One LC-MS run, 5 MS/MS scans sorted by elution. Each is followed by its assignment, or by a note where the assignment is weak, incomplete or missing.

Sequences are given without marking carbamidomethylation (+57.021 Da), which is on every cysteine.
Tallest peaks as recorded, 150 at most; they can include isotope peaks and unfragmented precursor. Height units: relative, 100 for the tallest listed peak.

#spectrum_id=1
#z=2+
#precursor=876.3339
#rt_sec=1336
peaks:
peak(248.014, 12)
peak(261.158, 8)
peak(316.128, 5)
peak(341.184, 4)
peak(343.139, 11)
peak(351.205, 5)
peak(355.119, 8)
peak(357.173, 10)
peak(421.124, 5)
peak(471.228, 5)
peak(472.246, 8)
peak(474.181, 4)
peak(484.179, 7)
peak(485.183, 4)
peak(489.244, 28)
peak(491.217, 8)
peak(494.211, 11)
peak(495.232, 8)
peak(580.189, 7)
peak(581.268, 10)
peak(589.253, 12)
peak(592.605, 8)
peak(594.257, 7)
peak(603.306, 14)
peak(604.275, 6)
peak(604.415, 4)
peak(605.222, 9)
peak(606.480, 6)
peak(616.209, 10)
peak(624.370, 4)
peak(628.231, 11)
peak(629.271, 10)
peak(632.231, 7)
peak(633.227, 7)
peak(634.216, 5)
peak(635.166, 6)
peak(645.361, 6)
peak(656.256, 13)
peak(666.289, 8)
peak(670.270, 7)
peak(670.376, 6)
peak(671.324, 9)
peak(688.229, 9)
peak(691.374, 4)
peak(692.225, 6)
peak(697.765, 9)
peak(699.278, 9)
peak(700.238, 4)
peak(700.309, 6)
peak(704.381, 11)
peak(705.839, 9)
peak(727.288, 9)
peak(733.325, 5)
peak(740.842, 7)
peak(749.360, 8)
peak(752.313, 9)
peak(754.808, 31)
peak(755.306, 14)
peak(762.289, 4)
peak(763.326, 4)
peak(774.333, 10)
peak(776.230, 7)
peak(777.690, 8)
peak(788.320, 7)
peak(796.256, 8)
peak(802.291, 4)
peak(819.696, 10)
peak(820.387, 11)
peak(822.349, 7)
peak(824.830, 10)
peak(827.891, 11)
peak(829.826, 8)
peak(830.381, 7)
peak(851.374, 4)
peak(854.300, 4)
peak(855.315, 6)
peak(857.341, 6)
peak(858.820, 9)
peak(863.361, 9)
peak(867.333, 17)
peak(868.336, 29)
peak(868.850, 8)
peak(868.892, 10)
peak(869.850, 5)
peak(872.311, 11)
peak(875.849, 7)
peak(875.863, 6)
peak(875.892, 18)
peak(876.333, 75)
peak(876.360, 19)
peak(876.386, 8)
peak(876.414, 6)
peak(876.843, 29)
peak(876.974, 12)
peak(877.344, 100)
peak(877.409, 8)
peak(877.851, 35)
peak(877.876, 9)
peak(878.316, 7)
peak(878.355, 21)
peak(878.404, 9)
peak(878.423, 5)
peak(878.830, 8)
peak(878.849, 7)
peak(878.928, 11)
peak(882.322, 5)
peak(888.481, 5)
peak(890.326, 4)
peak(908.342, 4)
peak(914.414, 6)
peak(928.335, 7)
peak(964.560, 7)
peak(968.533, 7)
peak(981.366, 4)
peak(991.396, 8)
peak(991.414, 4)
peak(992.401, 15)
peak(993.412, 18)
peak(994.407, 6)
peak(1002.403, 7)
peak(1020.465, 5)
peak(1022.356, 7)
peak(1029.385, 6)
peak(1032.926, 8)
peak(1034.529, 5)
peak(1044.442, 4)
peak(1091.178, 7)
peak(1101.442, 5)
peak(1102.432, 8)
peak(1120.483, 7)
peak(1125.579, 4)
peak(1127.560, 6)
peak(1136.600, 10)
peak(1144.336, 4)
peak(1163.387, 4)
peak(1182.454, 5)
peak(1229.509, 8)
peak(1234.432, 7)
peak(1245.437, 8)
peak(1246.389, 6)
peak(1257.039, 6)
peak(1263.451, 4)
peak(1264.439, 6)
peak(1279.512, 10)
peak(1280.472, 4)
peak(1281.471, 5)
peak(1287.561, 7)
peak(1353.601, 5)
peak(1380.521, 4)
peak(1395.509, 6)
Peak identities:
mz,ion
489.244,y4
867.333,precursor-18^2
872.311,b7-18
1279.512,y10
697.765,y11^2
261.158,y2
1102.432,y9-17
1245.437,b10-18
991.396,y8
604.275,y5
1246.389,b10-17
1101.442,y9-18
733.325,y6
1263.451,b10
890.326,b7
Best candidate: EDLN[Deamidated]CQEEEDPMNK
Posterior probability: 0.30
Next best: EDLNCQ[Deamidated]EEEDPMNK, 0.25; EDLNCQEEEDPMNK isolated at M+1, 0.10; something else, 0.35

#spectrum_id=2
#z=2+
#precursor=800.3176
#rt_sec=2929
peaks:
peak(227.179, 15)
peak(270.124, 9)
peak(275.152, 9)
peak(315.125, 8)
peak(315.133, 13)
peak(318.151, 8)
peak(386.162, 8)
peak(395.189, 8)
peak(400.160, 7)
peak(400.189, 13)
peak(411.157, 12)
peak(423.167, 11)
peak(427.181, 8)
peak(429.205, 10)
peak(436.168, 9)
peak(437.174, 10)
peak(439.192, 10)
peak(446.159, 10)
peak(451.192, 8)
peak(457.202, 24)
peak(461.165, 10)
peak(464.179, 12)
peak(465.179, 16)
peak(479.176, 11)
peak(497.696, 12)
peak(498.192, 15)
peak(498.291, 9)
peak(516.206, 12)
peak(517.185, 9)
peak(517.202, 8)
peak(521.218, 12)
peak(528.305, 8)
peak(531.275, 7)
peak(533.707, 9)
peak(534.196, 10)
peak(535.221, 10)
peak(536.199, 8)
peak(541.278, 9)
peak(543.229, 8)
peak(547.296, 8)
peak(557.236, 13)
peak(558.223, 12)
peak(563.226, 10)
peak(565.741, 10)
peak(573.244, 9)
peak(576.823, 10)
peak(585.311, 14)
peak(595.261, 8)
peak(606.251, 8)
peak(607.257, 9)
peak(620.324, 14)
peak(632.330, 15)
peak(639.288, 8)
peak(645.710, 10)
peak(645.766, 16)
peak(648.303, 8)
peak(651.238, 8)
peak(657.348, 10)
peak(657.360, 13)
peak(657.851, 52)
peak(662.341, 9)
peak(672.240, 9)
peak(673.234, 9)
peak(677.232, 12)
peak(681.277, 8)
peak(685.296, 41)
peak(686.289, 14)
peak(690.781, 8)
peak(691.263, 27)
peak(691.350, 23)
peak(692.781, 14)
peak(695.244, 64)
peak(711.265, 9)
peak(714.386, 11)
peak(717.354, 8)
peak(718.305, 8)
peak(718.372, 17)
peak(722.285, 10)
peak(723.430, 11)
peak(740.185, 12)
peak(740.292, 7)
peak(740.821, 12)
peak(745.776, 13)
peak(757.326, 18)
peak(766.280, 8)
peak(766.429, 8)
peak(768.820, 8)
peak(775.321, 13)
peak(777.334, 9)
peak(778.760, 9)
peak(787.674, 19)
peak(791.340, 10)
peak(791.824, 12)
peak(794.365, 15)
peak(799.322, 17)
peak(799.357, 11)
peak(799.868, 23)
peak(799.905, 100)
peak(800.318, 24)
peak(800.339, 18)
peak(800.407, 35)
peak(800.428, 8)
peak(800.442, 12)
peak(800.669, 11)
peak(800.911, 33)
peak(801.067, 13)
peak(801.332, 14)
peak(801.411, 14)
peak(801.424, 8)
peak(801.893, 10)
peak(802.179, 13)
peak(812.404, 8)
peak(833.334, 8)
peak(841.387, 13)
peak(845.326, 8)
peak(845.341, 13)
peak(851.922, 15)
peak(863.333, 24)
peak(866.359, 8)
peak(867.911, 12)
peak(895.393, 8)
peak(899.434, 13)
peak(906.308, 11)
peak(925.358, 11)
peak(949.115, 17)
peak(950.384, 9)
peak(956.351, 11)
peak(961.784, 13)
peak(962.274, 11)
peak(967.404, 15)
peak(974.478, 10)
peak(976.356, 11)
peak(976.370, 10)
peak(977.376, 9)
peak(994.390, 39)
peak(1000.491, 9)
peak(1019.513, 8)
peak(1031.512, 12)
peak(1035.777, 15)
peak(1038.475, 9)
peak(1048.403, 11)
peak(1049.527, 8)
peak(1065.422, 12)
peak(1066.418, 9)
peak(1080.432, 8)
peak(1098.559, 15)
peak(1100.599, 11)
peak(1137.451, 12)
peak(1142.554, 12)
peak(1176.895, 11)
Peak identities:
mz,ion
695.244,b6
994.390,b9
863.333,b8
800.318,precursor^2
845.341,b8-18
677.232,b6-18
1065.422,b10
464.179,y4
479.176,b4
976.370,b9-18
461.165,b4-18
535.221,y5
1066.418,b10 isotope
977.376,b9-18 isotope
517.202,y5-18
606.251,y6
Best candidate: EEGYTDPAMAAQDAM
Posterior probability: 0.85
Next best: something else, 0.15
PTMs: none
Monoisotopic mass: 1598.6229 Da
Matched intensity: 14%
Species: Homo sapiens

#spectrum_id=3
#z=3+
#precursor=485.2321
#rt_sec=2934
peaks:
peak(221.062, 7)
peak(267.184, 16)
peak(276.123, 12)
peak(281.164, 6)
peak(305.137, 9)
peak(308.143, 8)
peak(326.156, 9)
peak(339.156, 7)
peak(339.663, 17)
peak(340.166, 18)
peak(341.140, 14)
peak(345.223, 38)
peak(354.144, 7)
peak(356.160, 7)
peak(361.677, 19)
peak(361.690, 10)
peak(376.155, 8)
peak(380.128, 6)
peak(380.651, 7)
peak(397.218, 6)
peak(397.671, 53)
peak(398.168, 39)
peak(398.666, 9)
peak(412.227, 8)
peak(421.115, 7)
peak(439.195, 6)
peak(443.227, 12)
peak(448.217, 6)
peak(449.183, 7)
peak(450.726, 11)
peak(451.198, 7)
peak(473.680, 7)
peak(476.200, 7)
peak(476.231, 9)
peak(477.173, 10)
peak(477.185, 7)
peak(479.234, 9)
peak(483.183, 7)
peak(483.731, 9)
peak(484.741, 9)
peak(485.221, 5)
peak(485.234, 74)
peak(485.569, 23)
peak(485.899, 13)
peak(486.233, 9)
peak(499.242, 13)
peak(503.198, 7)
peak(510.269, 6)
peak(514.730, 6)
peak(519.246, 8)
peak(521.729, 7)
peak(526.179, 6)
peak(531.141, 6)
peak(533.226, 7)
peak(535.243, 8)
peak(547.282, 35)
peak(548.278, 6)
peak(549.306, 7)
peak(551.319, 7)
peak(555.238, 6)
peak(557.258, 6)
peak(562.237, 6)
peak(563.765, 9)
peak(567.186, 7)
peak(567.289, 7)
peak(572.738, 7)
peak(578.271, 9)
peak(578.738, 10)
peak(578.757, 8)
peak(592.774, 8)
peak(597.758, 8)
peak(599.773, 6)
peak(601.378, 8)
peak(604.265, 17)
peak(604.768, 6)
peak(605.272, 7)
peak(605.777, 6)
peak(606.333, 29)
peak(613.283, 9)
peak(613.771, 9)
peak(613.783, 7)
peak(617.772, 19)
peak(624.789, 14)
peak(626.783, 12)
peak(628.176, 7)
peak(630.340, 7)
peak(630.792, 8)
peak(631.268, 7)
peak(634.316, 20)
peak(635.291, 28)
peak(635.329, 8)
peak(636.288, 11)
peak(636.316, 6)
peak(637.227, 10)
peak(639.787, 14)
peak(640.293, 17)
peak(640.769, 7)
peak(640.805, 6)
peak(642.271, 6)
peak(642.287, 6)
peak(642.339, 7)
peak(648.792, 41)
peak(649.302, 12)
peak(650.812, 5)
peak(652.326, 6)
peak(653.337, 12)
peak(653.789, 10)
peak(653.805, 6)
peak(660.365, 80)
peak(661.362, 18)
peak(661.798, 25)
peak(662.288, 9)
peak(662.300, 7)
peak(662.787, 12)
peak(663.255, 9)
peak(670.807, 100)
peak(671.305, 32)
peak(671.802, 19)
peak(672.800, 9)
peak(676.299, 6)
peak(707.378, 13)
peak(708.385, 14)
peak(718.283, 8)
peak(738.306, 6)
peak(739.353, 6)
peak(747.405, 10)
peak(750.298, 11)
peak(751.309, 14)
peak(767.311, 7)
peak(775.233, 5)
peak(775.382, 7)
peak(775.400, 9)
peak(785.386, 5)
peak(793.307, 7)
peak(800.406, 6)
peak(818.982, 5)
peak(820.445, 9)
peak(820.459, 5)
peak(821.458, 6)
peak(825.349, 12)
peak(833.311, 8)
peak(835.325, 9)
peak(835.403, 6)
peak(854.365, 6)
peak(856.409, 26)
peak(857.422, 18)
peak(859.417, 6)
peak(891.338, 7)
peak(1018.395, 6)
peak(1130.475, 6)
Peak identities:
mz,ion
670.807,y12^2
660.365,y6
485.234,precursor^3
345.223,y3
547.282,y5
671.305,y12^2 isotope
635.291,y11^2
661.798,y12-18^2
485.569,precursor^3 isotope
671.802,y12^2 2nd isotope
485.899,precursor^3 2nd isotope
443.227,y4-17
662.787,y12-17^2 isotope
486.233,precursor^3 3rd isotope
479.234,precursor-18^3
662.288,y12-17^2
578.271,y10^2
449.183,y8-17^2
521.729,y9^2
662.300,y12-18^2 isotope
Best candidate: IANLQTDLSDGLR with a calcium ion in place of two protons (+37.947 Da) (unlocalised)
Posterior probability: 0.90
Next best: -
Species: Homo sapiens

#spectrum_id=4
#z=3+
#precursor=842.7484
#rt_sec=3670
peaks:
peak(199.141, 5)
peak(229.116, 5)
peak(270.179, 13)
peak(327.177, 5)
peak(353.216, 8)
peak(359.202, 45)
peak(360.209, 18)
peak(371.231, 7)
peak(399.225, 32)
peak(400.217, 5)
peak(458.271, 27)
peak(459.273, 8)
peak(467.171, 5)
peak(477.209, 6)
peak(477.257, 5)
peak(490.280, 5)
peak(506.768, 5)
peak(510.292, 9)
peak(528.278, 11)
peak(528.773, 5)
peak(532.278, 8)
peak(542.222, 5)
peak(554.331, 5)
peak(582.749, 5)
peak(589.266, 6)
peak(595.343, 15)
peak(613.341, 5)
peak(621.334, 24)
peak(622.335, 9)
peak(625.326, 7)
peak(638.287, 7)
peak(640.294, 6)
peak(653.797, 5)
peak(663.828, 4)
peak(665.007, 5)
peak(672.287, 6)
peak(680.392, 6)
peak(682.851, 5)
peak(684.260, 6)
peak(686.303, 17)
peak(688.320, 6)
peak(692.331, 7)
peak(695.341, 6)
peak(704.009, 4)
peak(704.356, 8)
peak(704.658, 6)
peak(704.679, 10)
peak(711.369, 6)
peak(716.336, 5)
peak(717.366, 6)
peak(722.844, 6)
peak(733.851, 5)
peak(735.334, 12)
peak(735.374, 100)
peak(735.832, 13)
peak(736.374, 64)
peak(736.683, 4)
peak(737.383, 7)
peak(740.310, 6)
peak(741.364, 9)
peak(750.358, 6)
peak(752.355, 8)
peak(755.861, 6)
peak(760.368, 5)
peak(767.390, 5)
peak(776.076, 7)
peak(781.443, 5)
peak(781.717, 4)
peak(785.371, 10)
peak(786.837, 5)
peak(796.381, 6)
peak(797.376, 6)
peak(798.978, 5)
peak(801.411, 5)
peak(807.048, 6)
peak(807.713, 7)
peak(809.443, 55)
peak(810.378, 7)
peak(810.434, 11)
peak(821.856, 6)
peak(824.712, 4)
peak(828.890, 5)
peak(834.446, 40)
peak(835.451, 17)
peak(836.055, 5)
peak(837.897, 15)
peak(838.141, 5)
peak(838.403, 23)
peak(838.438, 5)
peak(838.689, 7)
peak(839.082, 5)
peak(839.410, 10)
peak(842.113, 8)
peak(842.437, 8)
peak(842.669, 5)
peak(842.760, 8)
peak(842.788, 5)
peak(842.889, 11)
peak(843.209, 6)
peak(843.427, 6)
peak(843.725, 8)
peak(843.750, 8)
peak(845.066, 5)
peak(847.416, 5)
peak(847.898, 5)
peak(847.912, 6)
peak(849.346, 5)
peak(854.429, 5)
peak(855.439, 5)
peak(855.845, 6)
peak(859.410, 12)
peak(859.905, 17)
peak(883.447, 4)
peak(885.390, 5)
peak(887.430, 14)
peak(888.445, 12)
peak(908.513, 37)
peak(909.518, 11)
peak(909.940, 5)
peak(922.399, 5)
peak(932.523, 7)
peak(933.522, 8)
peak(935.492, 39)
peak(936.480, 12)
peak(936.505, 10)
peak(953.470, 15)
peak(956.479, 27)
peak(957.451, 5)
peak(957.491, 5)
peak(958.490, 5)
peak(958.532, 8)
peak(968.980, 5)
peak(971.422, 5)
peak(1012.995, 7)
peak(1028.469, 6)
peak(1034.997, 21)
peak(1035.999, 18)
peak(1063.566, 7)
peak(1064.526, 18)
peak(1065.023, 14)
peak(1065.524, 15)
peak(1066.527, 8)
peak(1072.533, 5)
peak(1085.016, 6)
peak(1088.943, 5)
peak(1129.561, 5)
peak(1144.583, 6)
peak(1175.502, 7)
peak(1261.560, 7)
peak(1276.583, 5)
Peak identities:
mz,ion
735.374,y6
736.374,y6 isotope
809.443,b8
359.202,y3
834.446,y7
935.492,y8
908.513,b9
399.225,b4
458.271,y4
621.334,y5
1064.526,y20^2
859.905,y16^2 isotope
835.451,y7 isotope
1065.524,y20^2 2nd isotope
595.343,b6
1065.023,y20^2 isotope
270.179,b3
859.410,y16^2
909.518,b9 isotope
622.335,y5 isotope
510.292,internal PVDVV
459.273,y4 isotope
532.278,y9^2
752.355,y14^2
737.383,y6 2nd isotope
1063.566,y9
371.231,a4
717.366,y6-18
695.341,y13^2
229.116,internal VE
957.451,y18-18^2
781.443,a8
1129.561,y10-17
Best candidate: GLVEPVDVVDNADGT[Dehydrated]QTVNYVPSR
Posterior probability: 0.55
Next best: GLVEPVDVVDNAD[Dehydrated]GTQTVNYVPSR, 0.20; GLVEPVDVVD[Dehydrated]NADGTQTVNYVPSR, 0.10
The site of the modification is ambiguous.
Species: Homo sapiens

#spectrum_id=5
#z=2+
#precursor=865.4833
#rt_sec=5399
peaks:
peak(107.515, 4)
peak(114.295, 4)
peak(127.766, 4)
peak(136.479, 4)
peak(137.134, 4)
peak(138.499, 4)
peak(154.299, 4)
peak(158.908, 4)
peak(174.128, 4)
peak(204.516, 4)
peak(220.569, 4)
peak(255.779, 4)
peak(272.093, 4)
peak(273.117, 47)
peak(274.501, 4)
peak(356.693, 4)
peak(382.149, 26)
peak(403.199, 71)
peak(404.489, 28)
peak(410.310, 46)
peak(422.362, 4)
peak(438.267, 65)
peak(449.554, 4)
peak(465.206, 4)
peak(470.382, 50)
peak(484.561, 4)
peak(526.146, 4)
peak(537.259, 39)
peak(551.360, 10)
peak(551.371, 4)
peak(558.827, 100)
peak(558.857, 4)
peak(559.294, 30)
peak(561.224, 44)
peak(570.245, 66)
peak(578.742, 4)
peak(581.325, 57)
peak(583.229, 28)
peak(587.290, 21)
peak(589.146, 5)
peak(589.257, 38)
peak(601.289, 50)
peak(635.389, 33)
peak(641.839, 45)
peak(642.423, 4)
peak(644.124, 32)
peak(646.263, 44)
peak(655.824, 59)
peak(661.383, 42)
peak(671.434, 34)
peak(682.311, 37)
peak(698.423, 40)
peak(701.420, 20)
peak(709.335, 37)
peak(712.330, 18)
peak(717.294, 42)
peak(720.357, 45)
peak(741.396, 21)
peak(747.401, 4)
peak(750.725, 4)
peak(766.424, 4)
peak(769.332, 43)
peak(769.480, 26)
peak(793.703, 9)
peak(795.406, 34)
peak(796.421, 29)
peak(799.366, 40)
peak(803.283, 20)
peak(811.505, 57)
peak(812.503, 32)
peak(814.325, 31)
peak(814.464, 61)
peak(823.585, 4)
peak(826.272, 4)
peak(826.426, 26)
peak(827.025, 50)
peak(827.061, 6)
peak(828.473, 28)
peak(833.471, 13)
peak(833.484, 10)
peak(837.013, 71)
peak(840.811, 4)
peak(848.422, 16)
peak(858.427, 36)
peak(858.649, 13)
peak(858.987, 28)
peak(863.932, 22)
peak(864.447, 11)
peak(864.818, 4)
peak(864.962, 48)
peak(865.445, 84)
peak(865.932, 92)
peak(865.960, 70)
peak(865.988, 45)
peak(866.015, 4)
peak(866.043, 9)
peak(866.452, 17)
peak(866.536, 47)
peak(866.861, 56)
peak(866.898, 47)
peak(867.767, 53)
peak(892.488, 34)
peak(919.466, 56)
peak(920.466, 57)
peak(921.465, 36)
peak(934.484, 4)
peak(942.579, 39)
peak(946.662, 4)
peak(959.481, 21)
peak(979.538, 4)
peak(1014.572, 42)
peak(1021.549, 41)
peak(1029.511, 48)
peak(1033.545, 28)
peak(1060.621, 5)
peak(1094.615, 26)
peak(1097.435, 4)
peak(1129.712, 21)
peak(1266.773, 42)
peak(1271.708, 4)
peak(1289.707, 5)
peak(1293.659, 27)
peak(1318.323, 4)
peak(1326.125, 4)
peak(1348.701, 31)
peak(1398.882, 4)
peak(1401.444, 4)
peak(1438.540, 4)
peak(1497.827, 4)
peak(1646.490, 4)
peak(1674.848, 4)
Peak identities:
mz,ion
811.505,b7
920.466,y8 isotope
919.466,y8
698.423,b6
921.465,y8 2nd isotope
812.503,b7 isotope
1293.659,y11
1094.615,b10-17
848.422,y7
551.360,b5
Best candidate: [Delta:H(2)C(2)]-ILLANFLAQTEALMR
Posterior probability: 0.40
Next best: something else, 0.60

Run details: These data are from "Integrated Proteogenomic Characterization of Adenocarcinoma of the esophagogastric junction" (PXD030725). Taxonomy: Homo sapiens. The proteins had been digested by trypsin. Measured on autoflex.